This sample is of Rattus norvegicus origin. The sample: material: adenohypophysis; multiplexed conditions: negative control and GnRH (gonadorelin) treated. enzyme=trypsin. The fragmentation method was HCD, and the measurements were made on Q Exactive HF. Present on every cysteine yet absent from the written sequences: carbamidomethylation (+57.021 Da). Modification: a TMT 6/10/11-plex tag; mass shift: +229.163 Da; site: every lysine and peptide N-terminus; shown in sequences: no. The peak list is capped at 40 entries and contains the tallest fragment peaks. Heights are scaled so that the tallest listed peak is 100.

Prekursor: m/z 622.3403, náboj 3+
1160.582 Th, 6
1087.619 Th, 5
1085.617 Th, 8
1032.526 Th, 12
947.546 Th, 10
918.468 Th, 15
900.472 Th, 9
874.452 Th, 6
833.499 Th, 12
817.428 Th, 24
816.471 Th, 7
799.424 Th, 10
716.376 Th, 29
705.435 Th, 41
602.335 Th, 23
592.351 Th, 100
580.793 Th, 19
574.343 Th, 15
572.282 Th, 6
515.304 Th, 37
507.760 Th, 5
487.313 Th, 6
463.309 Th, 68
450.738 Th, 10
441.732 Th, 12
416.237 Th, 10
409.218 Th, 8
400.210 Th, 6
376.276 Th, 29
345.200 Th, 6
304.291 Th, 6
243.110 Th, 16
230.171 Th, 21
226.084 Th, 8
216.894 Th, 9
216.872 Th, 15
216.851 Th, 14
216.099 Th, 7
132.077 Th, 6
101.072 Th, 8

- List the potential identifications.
  DAVSNTTNQLESK
Confidence: very high
Alternative assignments: none

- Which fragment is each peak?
  101.072 Imm-Q | 216.099 int NT | 230.171 cleaved tag | 243.110 int NQ | 345.200 b1 | 376.276 y1 | 416.237 b2 | 463.309 y2 | 487.313 a3 | 515.304 b3 | 574.343 y3-H2O | 592.351 y3 | 602.335 b4 | 705.435 y4 | 716.376 b5 | 799.424 b6-H2O | 816.471 y5-NH3 | 817.428 b6 | 833.499 y5 | 900.472 b7-H2O | 918.468 b7 | 947.546 y6 | 1032.526 b8 | 1160.582 b9

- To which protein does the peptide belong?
  Kinectin 1 (Ktn1, A0A8I6A4W2), residues 433 to 445.